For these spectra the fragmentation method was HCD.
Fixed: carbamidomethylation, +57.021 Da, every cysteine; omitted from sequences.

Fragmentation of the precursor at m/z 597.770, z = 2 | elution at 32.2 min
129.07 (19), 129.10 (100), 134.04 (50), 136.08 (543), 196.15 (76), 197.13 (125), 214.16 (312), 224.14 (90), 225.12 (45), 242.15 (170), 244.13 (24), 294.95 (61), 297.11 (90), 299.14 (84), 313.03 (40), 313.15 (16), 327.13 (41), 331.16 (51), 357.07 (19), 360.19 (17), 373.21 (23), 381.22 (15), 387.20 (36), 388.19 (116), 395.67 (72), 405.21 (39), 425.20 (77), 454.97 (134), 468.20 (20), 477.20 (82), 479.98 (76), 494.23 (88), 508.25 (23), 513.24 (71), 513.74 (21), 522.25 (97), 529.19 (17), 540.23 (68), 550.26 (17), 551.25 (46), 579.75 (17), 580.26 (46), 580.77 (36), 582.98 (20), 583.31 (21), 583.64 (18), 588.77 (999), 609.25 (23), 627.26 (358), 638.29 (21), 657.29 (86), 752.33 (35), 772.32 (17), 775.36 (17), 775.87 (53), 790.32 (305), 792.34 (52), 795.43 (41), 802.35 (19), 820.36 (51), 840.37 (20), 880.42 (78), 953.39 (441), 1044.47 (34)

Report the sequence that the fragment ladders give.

The precursor has m/z 597.770 and charge 2+, which gives a neutral mass of 1193.525 Da.

y series read C-terminus first; origin at water plus a proton (19.018):
y1 134.04: +115.02 = D
y2 297.11: +163.07 = Y
y3 425.20: +128.09 = K
y4 540.23: +115.03 = D
y5 627.26: +87.03 = S
y6 790.32: +163.06 = Y
y7 953.39: +163.07 = Y
Spacing between the final y ion and MH+: 241.14 = possibly L/I + Q

b ions read from the N-terminal end; the starting point is a proton (1.007):
b2 242.15: +241.14 = possibly L/I + Q
b3 405.21: +163.06 = Y

Putting the steps together: [241.14]YYSDKYD. This is not a full sequence.

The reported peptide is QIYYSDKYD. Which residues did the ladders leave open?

The gap of 241.14 is QI, calculated 241.143.
Its calculated mass is 1193.524 Da, and the precursor gives 1193.525.

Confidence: 99%
Peak annotations: [(134.04, "y(1)"), (136.08, "Y immonium"), (214.16, "a(2)"), (224.14, "b(2)-H2O"), (225.12, "b(2)-NH3"), (242.15, "b(2)"), (244.13, "internal DK"), (297.11, "y(2)"), (299.14, "internal YY-CO"), (313.15, "internal SDK-H2O"), (327.13, "internal YY"), (331.16, "internal SDK"), (387.20, "b(3)-H2O"), (388.19, "b(3)-NH3"), (395.67, "y(6)(2+)"), (405.21, "b(3)"), (425.20, "y(3)"), (477.20, "y(7)(2+)"), (522.25, "b(8)-H2O(2+)"), (529.19, "internal YYSD"), (540.23, "y(4)"), (550.26, "b(4)-H2O"), (551.25, "b(4)-NH3"), (588.77, "precursor-H2O(2+)"), (609.25, "y(5)-H2O"), (627.26, "y(5)"), (752.33, "b(6)-H2O"), (772.32, "y(6)-H2O"), (790.32, "y(6)"), (880.42, "b(7)-H2O"), (953.39, "y(7)"), (1044.47, "b(8)-NH3")]